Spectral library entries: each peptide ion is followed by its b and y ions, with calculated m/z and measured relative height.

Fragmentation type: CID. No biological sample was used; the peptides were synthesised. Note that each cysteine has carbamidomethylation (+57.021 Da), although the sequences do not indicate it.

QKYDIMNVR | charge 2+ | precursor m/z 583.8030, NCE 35
• 175.119; 5 y1
• 257.161; 4 b2
• 260.139; 1 y4++
• 268.129; 1 b4++
• 274.187; 7 y2
• 374.195; 1 y6++
• 388.230; 11 y3
• 390.191; 2 b6++
• 420.224; 9 b3
• 447.213; 1 b7++
• 455.726; 7 y7++
• 496.747; 3 b8++
• 519.271; 100 y4
• 535.251; 13 b4
• 632.355; 34 y5
• 648.335; 6 b5
• 747.382; 24 y6
• 779.376; 1 b6
• 893.419; 5 b7
• 910.445; 70 y7
• 992.487; 4 b8
• 1038.540; 4 y8

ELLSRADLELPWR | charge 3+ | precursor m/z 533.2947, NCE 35
• 175.119; 1 y1
• 181.103; 1 y2++
• 229.629; 19 y3++
• 243.134; 4 b2
• 286.171; 16 y4++
• 300.179; 1 b5++
• 350.692; 5 y5++
• 356.218; 1 b3
• 361.198; 5 y2
• 393.211; 2 b7++
• 407.235; 4 y6++
• 443.250; 1 b4
• 449.753; 2 b8++
• 458.251; 100 y3
• 464.748; 1 y7++
• 500.267; 1 y8++
• 514.275; 7 b9++
• 571.335; 41 y4
• 578.317; 3 y9++
• 599.351; 1 b5
• 619.343; 1 b11++
• 621.833; 11 y10++
• 678.375; 18 y11++
• 700.378; 14 y5
• 785.415; 2 b7
• 813.462; 2 y6
• 898.499; 1 b8
• 928.489; 1 y7
• 999.526; 1 y8
• 1027.542; 1 b9
• 1140.626; 1 b10

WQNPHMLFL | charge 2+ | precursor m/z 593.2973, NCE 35
• 279.170; 46 y2
• 315.145; 60 b2
• 332.154; 1 b5++
• 379.207; 1 y6++
• 392.254; 11 y3
• 397.674; 3 b6++
• 429.188; 18 b3
• 436.228; 1 y7++
• 454.216; 11 b7++
• 500.258; 5 y8++
• 523.295; 12 y4
• 526.241; 2 b4
• 527.750; 97 b8++
• 660.354; 37 y5
• 663.300; 20 b5
• 757.407; 50 y6
• 794.340; 24 b6
• 871.449; 100 y7
• 907.424; 65 b7
• 999.508; 8 y8
• 1054.493; 15 b8

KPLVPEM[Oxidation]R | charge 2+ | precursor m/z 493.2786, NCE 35
• 175.119; 2 y1
• 226.155; 15 b2
• 268.184; 1 b5++
• 274.628; 1 y4++
• 322.154; 33 y2
• 324.163; 1 y5++
• 339.239; 5 b3
• 380.705; 1 y6++
• 406.223; 1 b7++
• 429.231; 88 y7++
• 438.307; 47 b4
• 451.197; 2 y3
• 535.360; 1 b5
• 548.250; 100 y4
• 647.318; 38 y5
• 664.403; 34 b6
• 760.402; 31 y6
• 811.438; 2 b7
• 857.455; 53 y7

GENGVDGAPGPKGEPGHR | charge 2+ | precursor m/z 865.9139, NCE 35
• 301.114; 1 b3
• 312.178; 2 y2
• 358.136; 3 b4
• 369.199; 1 y3
• 457.204; 2 b5
• 466.252; 41 y4
• 516.273; 16 y10++
• 540.259; 2 b12++
• 572.231; 3 b6
• 580.302; 54 y12++
• 595.295; 5 y5
• 629.253; 2 b7
• 633.291; 1 b14++
• 637.815; 10 y13++
• 652.316; 19 y6
• 681.818; 1 b15++
• 687.350; 5 y14++
• 700.290; 6 b8
• 710.329; 2 b16++
• 715.860; 10 y15++
• 772.882; 24 y16++
• 780.411; 3 y7
• 837.403; 3 y17++
• 854.364; 1 b10
• 877.464; 7 y8
• 934.485; 9 y9
• 1031.538; 100 y10
• 1079.512; 4 b12
• 1102.575; 5 y11
• 1136.533; 2 b13
• 1159.597; 31 y12
• 1265.576; 36 b14
• 1274.624; 10 y13
• 1362.628; 1 b15
• 1419.650; 1 b16
• 1430.714; 1 y15
• 1556.709; 9 b17

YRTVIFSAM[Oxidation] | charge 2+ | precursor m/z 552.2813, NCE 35
• 166.053; 23 y1
• 237.090; 20 y2
• 317.190; 1 b5++
• 320.172; 6 b2
• 324.122; 43 y3
• 390.724; 1 b6++
• 421.219; 2 b3
• 434.240; 1 b7++
• 469.758; 5 b8++
• 471.191; 89 y4
• 520.288; 40 b4
• 584.275; 20 y5
• 633.372; 100 b5
• 683.343; 1 y6
• 780.440; 91 b6
• 784.391; 6 y7
• 867.472; 28 b7
• 938.509; 68 b8
• 940.492; 1 y8

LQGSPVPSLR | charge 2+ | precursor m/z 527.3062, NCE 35
• 175.119; 1 y1
• 242.150; 31 b2
• 286.182; 1 y5++
• 288.203; 1 y2
• 299.171; 4 b3
• 334.708; 1 y6++
• 375.235; 1 y3
• 378.224; 1 y7++
• 386.203; 25 b4
• 406.735; 1 y8++
• 470.764; 7 y9++
• 472.288; 28 y4
• 483.256; 1 b5
• 571.356; 1 y5
• 582.325; 15 b6
• 668.409; 74 y6
• 679.377; 1 b7
• 755.441; 8 y7
• 766.409; 1 b8
• 812.462; 100 y8
• 879.493; 2 b9
• 940.521; 1 y9

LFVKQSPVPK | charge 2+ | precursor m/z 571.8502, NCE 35
• 244.166; 61 y2
• 261.160; 39 b2
• 264.163; 1 y5++
• 328.192; 1 y6++
• 343.234; 3 y3
• 352.211; 1 b6++
• 360.228; 12 b3
• 392.240; 4 y7++
• 400.737; 1 b7++
• 440.287; 11 y4
• 441.774; 54 y8++
• 488.323; 8 b4
• 498.797; 4 b9++
• 515.308; 28 y9++
• 527.319; 28 y5
• 616.382; 13 b5
• 655.377; 56 y6
• 703.414; 8 b6
• 783.472; 54 y7
• 800.466; 3 b7
• 882.541; 60 y8
• 899.535; 100 b8
• 996.588; 3 b9